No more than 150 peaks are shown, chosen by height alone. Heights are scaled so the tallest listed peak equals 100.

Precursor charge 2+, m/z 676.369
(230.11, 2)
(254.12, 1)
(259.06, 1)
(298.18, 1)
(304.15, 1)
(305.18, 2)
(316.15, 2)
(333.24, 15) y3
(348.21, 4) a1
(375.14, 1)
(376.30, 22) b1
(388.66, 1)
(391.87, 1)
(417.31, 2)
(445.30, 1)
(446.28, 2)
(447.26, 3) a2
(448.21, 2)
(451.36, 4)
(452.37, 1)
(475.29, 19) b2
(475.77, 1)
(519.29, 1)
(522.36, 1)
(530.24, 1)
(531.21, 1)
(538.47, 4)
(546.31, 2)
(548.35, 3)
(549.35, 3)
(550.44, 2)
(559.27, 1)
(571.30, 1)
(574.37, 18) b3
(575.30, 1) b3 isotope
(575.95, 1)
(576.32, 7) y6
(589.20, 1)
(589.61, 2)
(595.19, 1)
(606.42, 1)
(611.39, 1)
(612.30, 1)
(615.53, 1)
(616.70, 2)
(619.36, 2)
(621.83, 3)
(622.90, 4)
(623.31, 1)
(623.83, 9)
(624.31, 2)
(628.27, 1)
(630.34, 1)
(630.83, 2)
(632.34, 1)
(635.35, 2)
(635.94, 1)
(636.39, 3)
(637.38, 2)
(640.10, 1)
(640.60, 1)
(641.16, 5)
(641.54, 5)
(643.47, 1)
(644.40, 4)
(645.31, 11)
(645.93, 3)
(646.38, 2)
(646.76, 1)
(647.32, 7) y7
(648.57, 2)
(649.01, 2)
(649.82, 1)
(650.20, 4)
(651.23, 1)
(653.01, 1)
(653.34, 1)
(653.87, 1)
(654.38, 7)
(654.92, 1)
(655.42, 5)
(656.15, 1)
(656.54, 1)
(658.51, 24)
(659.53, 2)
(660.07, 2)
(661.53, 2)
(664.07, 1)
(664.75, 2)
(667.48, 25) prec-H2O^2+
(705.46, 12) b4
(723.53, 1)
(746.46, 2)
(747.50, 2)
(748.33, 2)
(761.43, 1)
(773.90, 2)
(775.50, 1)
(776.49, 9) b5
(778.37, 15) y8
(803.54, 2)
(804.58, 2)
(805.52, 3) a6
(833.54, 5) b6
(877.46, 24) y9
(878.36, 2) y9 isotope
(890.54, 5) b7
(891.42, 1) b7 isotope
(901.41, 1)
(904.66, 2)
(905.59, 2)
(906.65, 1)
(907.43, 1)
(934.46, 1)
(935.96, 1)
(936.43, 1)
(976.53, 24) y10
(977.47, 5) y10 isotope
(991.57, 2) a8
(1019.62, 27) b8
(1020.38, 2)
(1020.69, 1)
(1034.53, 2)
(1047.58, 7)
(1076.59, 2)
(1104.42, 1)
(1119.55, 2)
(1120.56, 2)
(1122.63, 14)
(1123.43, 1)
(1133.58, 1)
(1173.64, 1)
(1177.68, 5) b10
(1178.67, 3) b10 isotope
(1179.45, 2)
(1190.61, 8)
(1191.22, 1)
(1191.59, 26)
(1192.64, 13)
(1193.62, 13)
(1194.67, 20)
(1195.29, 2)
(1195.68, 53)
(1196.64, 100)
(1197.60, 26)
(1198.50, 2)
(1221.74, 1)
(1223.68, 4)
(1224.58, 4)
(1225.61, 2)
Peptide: (tmtpro)-AVVMAGGEGTR, probability 99%
Chemical formula: C50[13C]7H99N15[15N]2O18S
Theoretical neutral mass: 1350.7250 Da
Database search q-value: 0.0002
Neutral mass: 1350.723 Da
Order not shown by the fragments: G9-T10

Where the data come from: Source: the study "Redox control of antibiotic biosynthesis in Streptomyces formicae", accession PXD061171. This one is from Streptomyces formicae. The protease here was trypsin. The measurements used Orbitrap Eclipse as the mass spectrometer and CID for fragmentation. Expect fragment mass errors of up to 0.5 m/z.